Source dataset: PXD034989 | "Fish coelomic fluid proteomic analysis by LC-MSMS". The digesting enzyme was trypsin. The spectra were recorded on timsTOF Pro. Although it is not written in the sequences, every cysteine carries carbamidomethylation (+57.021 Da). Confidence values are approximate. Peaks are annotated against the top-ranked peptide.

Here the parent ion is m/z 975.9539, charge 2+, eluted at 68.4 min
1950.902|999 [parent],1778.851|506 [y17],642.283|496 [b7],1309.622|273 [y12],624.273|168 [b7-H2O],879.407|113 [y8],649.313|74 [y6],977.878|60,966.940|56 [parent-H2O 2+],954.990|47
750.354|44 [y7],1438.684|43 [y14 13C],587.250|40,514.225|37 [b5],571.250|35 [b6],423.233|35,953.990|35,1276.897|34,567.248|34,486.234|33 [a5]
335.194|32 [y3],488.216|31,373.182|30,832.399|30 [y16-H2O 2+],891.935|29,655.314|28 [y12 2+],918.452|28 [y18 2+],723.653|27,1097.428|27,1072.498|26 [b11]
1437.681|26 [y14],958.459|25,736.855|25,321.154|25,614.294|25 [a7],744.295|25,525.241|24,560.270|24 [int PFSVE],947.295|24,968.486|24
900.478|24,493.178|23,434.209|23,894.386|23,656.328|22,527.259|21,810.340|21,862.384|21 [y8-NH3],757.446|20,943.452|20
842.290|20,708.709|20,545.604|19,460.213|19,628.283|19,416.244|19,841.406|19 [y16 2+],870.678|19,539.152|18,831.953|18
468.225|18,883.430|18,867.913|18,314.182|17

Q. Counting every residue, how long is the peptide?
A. Length: 19 residues.

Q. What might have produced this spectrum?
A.
1. DGPPFGAPFSVETQGETSK [99%]

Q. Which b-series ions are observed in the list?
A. b5, b6, b7 and b11.